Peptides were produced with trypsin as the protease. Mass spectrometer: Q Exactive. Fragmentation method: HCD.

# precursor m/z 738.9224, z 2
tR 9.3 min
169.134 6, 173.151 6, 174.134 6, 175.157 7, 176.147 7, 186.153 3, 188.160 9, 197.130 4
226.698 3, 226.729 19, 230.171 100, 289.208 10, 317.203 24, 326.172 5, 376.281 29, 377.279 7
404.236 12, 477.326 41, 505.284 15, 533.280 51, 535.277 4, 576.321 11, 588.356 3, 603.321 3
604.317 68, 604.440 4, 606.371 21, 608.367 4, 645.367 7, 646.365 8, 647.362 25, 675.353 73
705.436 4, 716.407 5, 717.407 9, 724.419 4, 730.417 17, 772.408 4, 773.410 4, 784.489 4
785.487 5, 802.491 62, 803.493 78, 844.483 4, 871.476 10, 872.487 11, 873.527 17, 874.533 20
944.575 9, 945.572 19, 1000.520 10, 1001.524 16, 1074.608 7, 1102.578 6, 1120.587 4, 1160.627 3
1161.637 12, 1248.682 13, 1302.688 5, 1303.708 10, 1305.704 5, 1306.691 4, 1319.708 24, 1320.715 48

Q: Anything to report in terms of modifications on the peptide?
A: Yes, record a TMT 6/10/11-plex tag on the N-terminus and a TMT 6/10/11-plex tag on K10.

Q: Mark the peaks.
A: 376.28 [y1 +K[TMT6plex]]; 477.33 [y2 +T]; 606.37 [y3 +E]; 705.44 [y4 +V]; 802.49 [y5 +P]; 873.53 [y6 +A]; 317.20 [b1 +[TMT6plex]-S]; 404.24 [b2 +S]; 533.28 [b3 +E]; 604.32 [b4 +A]; 675.35 [b5 +A]; 772.41 [b6 +P]; 871.48 [b7 +V]; 1000.52 [b8 +E]; 588.36 [y3-H2O]; 289.21 [a1]; 505.28 [a3]; 576.32 [a4]; 647.36 [a5]; 169.13 [int(PV-CO)]; 197.13 [int(PV)]; 326.17 [int(PVE)]; 230.17 [cleaved tag]; 377.28 [y1 13C]; 872.49 [b7 13C]

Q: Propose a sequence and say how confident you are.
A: [TMT6plex]-SSEAAPVETK[TMT6plex] - 0.99